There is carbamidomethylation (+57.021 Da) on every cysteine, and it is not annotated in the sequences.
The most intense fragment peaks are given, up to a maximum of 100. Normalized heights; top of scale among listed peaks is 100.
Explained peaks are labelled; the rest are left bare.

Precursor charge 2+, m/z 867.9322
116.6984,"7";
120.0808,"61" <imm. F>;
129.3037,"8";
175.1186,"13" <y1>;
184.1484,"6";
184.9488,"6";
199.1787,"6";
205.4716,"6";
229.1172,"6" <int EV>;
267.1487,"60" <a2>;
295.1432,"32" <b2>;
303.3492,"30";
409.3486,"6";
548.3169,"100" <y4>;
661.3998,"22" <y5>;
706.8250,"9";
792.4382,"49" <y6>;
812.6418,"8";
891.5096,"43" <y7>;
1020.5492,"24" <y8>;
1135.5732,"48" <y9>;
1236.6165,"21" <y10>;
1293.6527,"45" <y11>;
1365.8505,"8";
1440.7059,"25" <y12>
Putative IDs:
#1 FFFGTDEVMIPIYR, secure, 99%
Formula: C84H119N17O21S; Matched intensity: 84%; Bond coverage: 10 of 13; Protein: ATP-citrate synthase (ATP-citrate (Pro-S-)-lyase) (NAMH_0714, B9L917); Position in protein: 54-67; Stretches of unproven order: P11-Y13

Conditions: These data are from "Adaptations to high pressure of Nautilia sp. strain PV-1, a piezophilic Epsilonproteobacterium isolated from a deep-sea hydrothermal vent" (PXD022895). This sample is of Nautilia sp. PV-1 origin. The sample: strain: PV-1; material: cells; genome: NZ_CP026530. Digestion protease: trypsin. The mass spectrometer was Q Exactive HF.